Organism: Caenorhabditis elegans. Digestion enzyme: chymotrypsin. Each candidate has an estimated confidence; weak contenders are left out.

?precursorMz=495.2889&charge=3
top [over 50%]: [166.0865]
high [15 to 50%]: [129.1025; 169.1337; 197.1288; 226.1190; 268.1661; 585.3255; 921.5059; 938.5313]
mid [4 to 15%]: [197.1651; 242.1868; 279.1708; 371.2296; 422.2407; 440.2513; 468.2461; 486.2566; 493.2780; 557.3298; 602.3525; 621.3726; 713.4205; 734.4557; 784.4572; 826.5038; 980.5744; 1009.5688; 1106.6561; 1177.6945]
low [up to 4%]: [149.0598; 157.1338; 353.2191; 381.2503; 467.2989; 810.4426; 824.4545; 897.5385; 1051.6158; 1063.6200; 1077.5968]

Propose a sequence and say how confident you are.
KIEDVKPQPVALF [very high, 99%]

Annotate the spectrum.
- y1, 166.0865
- PV-CO internal, 169.1337
- PV internal, 197.1288
- PQ internal, 226.1190
- b2, 242.1868
- PVA internal, 268.1661
- y2, 279.1708
- b3-H2O, 353.2191
- b3, 371.2296
- PVAL internal, 381.2503
- PQPV internal, 422.2407
- DVKP internal, 440.2513
- b4-H2O, 468.2461
- b4, 486.2566
- PQPVA internal, 493.2780
- a5, 557.3298
- b5, 585.3255
- b6, 713.4205
- b8-NH3, 921.5059
- b8, 938.5313

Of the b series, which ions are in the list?
b2, b3, b4, b5, b6 and b8.

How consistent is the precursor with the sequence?
Expected m/z 495.2888; deviation +0.2 ppm.

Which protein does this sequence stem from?
Mitochondrial import receptor subunit tomm-70 (tomm-70, Q02335), residues 179 to 191.